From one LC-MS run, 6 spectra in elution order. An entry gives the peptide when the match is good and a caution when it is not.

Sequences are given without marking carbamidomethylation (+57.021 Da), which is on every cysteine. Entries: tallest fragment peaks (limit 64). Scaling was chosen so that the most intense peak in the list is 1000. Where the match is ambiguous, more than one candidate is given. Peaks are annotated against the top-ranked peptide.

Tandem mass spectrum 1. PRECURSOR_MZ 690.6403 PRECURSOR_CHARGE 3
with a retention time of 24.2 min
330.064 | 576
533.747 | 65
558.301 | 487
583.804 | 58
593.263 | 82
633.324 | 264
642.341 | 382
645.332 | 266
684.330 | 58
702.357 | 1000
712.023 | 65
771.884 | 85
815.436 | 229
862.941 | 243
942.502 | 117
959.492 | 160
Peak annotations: {"y5": 558.30, "y6": 645.33, "y7": 702.36, "y8": 815.44, "y10": 959.49, "y16^2": 771.88, "y13-H2O^2": 583.80, "y18-H3PO4^2": 862.94}
Putative IDs:
#1 SCS[Phospho]IDRSPGAGSLGSPASQR (about even)
#2 SCSIDRS[Phospho]PGAGSLGSPASQR (less likely)
#3 S[Phospho]CSIDRSPGAGSLGSPASQR (less likely)
Observed mass: 2068.899 Da

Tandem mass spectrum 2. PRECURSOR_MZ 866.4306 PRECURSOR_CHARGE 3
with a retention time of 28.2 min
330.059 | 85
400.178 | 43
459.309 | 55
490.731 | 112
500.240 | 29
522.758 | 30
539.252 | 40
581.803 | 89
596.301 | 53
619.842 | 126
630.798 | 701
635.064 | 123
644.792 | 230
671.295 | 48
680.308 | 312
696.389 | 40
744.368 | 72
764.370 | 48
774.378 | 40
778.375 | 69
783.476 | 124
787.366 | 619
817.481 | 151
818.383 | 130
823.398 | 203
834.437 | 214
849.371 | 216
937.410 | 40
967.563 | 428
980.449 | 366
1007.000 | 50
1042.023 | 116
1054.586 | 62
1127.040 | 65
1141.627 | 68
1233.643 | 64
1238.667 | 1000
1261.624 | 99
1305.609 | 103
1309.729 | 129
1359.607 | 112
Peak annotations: {"y7": 783.48, "y9": 967.56, "y10": 1054.59, "y11": 1141.63, "y12": 1238.67, "y12^2": 619.84, "y13": 1309.73, "b7": 774.38, "b11^2": 644.79, "b12": 1359.61, "b12^2": 680.31, "b9-H3PO4": 980.45, "b9-H3PO4^2": 490.73, "b10-H3PO4^2": 539.25, "b12-H3PO4": 1261.62, "b12-H2O^2": 671.30}
Putative IDs:
#1 TDSQSVRHS[Phospho]PIAPSSPSPQVLAQK (more likely than not)
#2 T[Phospho]DSQSVRHSPIAPSSPSPQVLAQK (less likely)
Observed mass: 2596.270 Da

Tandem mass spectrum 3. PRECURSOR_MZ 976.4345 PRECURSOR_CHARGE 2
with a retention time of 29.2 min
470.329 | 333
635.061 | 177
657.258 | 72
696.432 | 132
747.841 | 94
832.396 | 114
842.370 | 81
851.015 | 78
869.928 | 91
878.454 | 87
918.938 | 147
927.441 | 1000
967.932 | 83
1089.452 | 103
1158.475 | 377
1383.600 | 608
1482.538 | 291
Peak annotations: {"y4": 470.33, "y6": 696.43, "y13^2": 747.84, "y17^2": 918.94, "b11": 1089.45, "b14": 1482.54, "y17-H3PO4^2": 869.93, "b12-H3PO4": 1158.48, "prec-H3PO4^2": 927.44, "prec-NH3^2": 967.93}
Putative IDs:
#1 DSSPASGTDRDS[Phospho]PEPLLK (highly likely)
Bond coverage: 5 of 17
Observed mass: 1950.854 Da

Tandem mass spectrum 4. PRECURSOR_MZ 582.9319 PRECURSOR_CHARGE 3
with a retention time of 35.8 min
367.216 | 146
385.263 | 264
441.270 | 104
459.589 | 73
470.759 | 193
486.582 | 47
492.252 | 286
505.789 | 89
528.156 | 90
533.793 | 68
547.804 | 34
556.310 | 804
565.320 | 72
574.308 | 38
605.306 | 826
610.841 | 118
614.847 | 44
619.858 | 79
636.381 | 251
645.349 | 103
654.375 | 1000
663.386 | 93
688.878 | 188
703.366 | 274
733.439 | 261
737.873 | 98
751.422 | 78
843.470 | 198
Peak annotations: {"y3": 385.26, "y10^2": 605.31, "y12^2": 703.37, "y8-H3PO4^2": 441.27, "y9-H3PO4^2": 505.79, "y10-H3PO4^2": 556.31, "y12-H3PO4^2": 654.38, "y13-H3PO4^2": 737.87}
Putative IDs:
#1 SSS[Phospho]PVTELASRS[Phospho]PIR (more likely than not)
#2 SSS[Phospho]PVTELAS[Phospho]RSPIR (less likely)
Observed mass: 1745.774 Da

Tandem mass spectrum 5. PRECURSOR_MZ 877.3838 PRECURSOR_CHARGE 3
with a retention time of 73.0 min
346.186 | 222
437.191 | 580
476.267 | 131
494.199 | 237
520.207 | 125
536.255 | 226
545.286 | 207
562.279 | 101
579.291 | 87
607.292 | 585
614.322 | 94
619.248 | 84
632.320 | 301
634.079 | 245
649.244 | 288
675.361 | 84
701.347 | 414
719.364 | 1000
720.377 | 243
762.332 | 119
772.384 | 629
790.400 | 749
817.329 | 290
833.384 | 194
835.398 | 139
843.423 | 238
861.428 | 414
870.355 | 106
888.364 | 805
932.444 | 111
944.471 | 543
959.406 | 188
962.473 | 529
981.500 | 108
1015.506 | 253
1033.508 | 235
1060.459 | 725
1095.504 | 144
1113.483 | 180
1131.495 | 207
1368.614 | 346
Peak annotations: {"y4": 476.27, "y7": 817.33, "y8": 888.36, "y9": 959.41, "y10": 1060.46, "y11": 1131.50, "b3": 437.19, "b4": 536.26, "b5": 607.29, "b6": 720.38, "b7": 835.40, "b11": 1368.61, "y5-H3PO4": 545.29, "y6-H3PO4": 632.32, "y7-H3PO4": 719.36, "y8-H3PO4": 790.40, "y8-H2O": 870.36, "y9-H3PO4": 861.43, "y10-H3PO4": 962.47, "y11-H3PO4": 1033.51, "y11-H2O": 1113.48, "int DFEQ": 520.21}
Putative IDs:
#1 LCYVALDFEQEMATAASSS[Phospho]SLEK (about even)
#2 LCYVALDFEQEMATAASS[Phospho]SSLEK (less likely)
#3 LCYVALDFEQEMATAASSSS[Phospho]LEK (less likely)
Observed mass: 2629.130 Da

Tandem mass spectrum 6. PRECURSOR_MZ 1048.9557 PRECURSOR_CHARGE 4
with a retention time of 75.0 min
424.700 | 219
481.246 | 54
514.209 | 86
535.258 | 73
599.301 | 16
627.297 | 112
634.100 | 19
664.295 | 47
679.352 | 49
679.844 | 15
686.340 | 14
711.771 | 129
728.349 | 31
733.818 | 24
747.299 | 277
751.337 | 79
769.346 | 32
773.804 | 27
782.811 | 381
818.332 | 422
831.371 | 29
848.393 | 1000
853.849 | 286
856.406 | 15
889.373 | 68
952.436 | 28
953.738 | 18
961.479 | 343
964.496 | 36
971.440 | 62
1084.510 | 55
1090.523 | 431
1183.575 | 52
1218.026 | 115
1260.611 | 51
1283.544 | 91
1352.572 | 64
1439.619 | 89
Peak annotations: {"y5": 664.30, "y6": 751.34, "y7": 848.39, "y7^2": 424.70, "y8": 961.48, "y8^2": 481.25, "y9": 1090.52, "y11": 1260.61, "y12^2": 679.35, "b5": 514.21, "b6": 627.30, "b7": 728.35, "b8": 856.41, "b9": 971.44, "b10": 1084.51, "b11": 1183.58, "b21^2": 1218.03, "y7-NH3": 831.37, "a6": 599.30}
Putative IDs:
#1 DPSVDITQDLVDESEEERFDDM[Oxidation]SS[Phospho]PGLELPSCELSR (more likely than not)
#2 DPSVDITQDLVDESEEERFDDM[Oxidation]S[Phospho]SPGLELPSCELSR (less likely)
#3 DPSVDITQDLVDES[Phospho]EEERFDDM[Oxidation]SSPGLELPSCELSR (less likely)
Observed mass: 4191.794 Da

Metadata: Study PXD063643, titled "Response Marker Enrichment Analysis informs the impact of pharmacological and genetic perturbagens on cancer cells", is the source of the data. Sample origin: Homo sapiens. This study builds and validates an enrichment method, Response Marker Enrichment Analysis, for inferring the effects of drugs on cancer cells from proteomics data. In this phosphoproteomics set, three acute myeloid leukaemia cell lines (P31/FUJ, MV4-11, HL-60) were treated with cytarabine for 2, 6 or 24 hours or left as controls, in triplicate, to build compound activity marker signatures. Conditions of this sample: strain: MV4-11; material: acute myeloid leukaemia cell line cells; health: acute myeloid leukaemia; extract: phosphopeptide enrichment (TiO2). The sample was digested using trypsin. Note that the instrument was Q Exactive.